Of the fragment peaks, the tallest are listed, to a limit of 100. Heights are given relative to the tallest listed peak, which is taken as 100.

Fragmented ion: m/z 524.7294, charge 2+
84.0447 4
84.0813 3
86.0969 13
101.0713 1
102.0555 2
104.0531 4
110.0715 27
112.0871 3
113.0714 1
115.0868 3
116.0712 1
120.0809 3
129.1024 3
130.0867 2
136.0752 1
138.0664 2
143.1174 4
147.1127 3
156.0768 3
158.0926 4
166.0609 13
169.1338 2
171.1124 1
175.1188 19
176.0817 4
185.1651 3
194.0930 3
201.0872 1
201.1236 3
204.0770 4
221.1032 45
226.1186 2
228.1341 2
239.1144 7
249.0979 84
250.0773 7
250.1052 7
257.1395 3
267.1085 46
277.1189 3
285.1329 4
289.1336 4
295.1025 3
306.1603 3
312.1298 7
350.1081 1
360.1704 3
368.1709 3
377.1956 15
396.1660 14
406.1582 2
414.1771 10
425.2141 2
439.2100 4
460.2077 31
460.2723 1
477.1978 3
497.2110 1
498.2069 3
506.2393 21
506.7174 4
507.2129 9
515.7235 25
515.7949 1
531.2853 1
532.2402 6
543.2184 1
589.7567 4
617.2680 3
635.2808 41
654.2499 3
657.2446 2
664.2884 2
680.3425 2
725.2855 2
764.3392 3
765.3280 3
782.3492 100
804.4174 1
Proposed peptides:
1) EHFEEAMR: 0.99
Modified residues: none | Molecular formula: C44H65N13O15S | Error: -0.1 ppm | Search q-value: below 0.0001 | Observed mass: 1047.444 Da
Fragment ions: y1 (175.1188), y2 (306.1603), y3 (377.1956), y4 (506.2393), y5 (635.2808), y6 (782.3492), y7^2+ (460.2077), b2 (267.1085), b3 (414.1771), b4 (543.2184), y1-17 (158.0926), y2-17 (289.1336), y3-17 (360.1704), y5-18 (617.2680), y6-18 (764.3392), y6-17 (765.3280), b2-18 (249.0979), b3-18 (396.1660), b5-18 (654.2499), b6-18 (725.2855), a1 (102.0555), a2 (239.1144), parent-18^2+ (515.7235), internal EA (201.0872), internal HF-28 (257.1395), internal FE (277.1189), internal HF (285.1329), internal FEE (406.1582), internal FEEA (477.1978), Imm-E-18 (84.0447), Imm-M (104.0531), Imm-H (110.0715), Imm-R-17 (112.0871), Imm-F (120.0809)

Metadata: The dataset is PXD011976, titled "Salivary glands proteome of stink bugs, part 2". Material from Nezara viridula was analysed. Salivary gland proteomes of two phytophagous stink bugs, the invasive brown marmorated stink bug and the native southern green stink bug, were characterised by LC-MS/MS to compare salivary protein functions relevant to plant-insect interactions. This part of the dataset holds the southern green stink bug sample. Sample details: material: salivary glands; sex and stage: mature female; extract: soluble protein extract, trypsin digest. The digesting enzyme was trypsin. Instrument: Q Exactive Plus.